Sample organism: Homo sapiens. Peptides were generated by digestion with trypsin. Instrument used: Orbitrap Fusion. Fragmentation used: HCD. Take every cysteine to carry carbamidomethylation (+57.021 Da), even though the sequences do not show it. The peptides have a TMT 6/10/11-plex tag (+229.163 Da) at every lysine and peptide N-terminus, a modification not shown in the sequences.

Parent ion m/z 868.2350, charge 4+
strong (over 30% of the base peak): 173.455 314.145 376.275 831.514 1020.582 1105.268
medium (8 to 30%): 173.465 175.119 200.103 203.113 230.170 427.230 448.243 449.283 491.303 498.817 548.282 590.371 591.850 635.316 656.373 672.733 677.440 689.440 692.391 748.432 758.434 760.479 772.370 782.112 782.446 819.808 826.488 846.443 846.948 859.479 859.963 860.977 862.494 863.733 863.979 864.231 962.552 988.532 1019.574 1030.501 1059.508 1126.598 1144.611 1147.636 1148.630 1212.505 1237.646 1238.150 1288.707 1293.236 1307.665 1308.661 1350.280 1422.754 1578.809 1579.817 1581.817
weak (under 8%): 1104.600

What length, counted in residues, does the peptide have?
Residue count: 23.

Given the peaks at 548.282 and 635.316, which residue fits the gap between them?
Delta = 87.034; match: serine (S) (residue mass 87.032).

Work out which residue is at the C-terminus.
Arginine [R].

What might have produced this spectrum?
KYFVGEEALYKQEALQLHSPFER 99%

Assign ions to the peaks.
175.119: y1, 230.170: whole tag, 449.283: b3 2+, 498.817: b4 2+, 548.282: y4, 591.850: b6 2+, 635.316: y5, 656.373: b7 2+, 672.733: b11 3+, 748.432: b9 2+, 758.434: b13 3+, 772.370: y6, 782.112: b14 3+, 782.446: b14 3+ isotope, 819.808: b15 3+, 862.494: b16 3+, 863.733: precursor-H2O 4+, 863.979: precursor-NH3 4+, 864.231: precursor-NH3 4+ isotope, 1126.598: y9, 1144.611: y17 2+, 1237.646: y19 2+, 1238.150: y19 2+ isotope, 1293.236: b16 2+, 1308.661: y11-H2O

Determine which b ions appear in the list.
b3, b4, b6, b7, b9, b11, b13, b14, b15 and b16.

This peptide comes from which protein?
Actin-related protein T2 (ACTRT2, Q8TDY3), residues 55 to 77.

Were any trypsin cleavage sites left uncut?
Missed sites: 2, after K1 and K11.